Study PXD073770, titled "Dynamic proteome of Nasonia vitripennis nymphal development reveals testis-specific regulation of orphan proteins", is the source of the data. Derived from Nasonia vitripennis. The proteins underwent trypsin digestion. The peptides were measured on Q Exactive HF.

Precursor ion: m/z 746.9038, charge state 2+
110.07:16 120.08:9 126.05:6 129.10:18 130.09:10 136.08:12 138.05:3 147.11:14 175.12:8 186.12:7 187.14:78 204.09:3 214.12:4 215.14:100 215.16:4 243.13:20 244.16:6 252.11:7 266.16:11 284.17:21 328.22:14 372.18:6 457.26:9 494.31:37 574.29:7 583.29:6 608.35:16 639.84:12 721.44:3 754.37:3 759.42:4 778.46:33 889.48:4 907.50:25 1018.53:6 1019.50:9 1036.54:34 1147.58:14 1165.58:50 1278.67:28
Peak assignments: y1 (147.11), y2 (284.17), y4 (494.31), y5 (608.35), y6 (721.44), y7 (778.46), y8 (907.50), y9 (1036.54), y10 (1165.58), y10^2 (583.29), y11 (1278.67), y11^2 (639.84), b2 (215.14), b3 (328.22), b4 (457.26), y1-H2O (129.10), y1-NH3 (130.09), y2-H2O (266.16), y8-H2O (889.48), y9-H2O (1018.53), y10-H2O (1147.58), y10-H2O^2 (574.29), b7-H2O (754.37), a2 (187.14), IE internal (243.13), IEE internal (372.18), immonium H (110.07)
Match: TLIEEEGLNPLHK
Assignment confidence: 0.99
Mods: none
Elemental formula: C66H109N17O22
Monoisotopic mass: 1491.7933 Da
Mass error: -0.2 ppm
Bond coverage: 10 of 12
Protein match: Neprilysin-2 (100115299, A0A7M7H5N6)
Protein positions: 243-255
Neutral mass: 1491.793 Da